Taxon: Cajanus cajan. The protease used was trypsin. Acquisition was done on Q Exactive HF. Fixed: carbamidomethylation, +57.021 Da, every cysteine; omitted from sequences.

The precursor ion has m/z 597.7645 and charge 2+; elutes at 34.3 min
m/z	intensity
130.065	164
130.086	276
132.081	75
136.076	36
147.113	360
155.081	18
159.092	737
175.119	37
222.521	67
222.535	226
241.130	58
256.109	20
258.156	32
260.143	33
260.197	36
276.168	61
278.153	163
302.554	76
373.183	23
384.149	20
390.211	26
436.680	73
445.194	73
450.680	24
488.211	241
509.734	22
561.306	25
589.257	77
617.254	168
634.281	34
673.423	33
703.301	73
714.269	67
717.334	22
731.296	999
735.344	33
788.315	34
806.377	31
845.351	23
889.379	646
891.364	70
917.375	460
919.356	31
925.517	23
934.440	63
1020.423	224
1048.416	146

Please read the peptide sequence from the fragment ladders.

Neutral mass 1193.514 Da (precursor m/z 597.7645, 2+).

b ions read from the N-terminal end; the starting point is a proton (1.007):
b2 258.156: +257.149 = possibly E + K, or R + T (order not shown)
b3 373.183: +115.027 = D
b4 488.211: +115.028 = D
b5 617.254: +129.043 = E
b6 731.296: +114.042 = N
b7 917.375: +186.079 = W
b8 1048.416: +131.041 = M
Spacing between the final b ion and MH+ minus water: 128.10 = K

So far the sequence reads [257.149]DDENWMK, with masses in place of the unread parts.

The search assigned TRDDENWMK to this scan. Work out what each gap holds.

Gap 257.149 -> TR (257.149)
Whole peptide: calculated 1193.514 Da, measured 1193.514.

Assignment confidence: high, 99%
Assignments: {"y1-NH3": 130.086, "y1": 147.113, "W immonium": 159.092, "b2-NH3": 241.130, "b2": 258.156, "y2-H2O": 260.143, "y2": 278.153, "b3": 373.183, "b7-NH3 2+": 450.680, "b4": 488.211, "parent-NH3 2+": 589.257, "b5": 617.254, "a6": 703.301, "b6-NH3": 714.269, "b6": 731.296, "a7": 889.379, "b7": 917.375, "y7-H2O": 919.356, "a8": 1020.423, "b8": 1048.416}